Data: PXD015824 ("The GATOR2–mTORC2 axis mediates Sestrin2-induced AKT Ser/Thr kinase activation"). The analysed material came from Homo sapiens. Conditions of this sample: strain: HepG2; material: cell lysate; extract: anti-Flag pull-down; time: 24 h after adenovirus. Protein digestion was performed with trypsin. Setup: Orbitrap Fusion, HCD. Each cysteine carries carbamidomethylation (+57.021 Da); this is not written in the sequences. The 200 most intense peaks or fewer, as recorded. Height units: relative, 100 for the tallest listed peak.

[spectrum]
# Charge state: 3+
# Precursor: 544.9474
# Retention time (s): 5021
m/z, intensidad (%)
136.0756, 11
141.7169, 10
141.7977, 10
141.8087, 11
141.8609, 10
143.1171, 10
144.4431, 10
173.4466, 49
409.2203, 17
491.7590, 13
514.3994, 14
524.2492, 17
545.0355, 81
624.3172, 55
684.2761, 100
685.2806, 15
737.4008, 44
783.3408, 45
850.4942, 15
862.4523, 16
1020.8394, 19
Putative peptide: LLHEMILVCDAYR
Confidence in the match: confident, 99%
Mods: only the fixed ones
Theoretical neutral mass: 1631.8164 Da
Precursor mass error: +2.4 ppm
Cleavages seen: 6 of 12
Protein match: Coatomer subunit beta (COPB1, P53618)
Taxon: Homo sapiens
Observed mass: 1631.820 Da
Residues the ladder does not order: L1-M5, A11-R13
Identified fragments: 136.0756 = immonium Y, 409.2203 = y3, 524.2492 = y4, 624.3172 = b5, 684.2761 = y5, 685.2806 = y5 13C, 737.4008 = b6, 783.3408 = y6, 850.4942 = b7